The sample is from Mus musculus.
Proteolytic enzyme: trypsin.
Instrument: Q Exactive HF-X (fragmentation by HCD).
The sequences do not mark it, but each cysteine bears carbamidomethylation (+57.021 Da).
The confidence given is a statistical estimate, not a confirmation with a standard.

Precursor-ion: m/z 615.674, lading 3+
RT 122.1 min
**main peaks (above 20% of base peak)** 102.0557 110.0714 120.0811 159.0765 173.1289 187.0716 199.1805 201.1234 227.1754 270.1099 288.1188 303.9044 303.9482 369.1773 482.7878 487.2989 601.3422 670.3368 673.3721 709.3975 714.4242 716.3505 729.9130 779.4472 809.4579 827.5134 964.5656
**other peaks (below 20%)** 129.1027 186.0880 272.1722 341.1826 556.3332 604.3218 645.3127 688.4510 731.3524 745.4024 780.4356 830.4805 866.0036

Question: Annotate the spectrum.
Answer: [(487.2989, "y5"), (601.3422, "y6"), (714.4242, "y7"), (827.5134, "y8"), (964.5656, "y9"), (482.7878, "y9++"), (673.3721, "y12++"), (729.9130, "y13++"), (779.4472, "y14++"), (187.0716, "b2"), (288.1188, "b3"), (270.1099, "b3-H2O"), (369.1773, "b4-H2O"), (159.0765, "a2"), (173.1289, "int. TV-CO"), (199.1805, "int. IL-CO"), (201.1234, "int. TV"), (227.1754, "int. IL"), (110.0714, "immonium H"), (120.0811, "immonium F")]

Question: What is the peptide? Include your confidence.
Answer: DATVLSFFHILNGAALR
P(correct): 0.99

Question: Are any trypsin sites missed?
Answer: Missed sites: 0.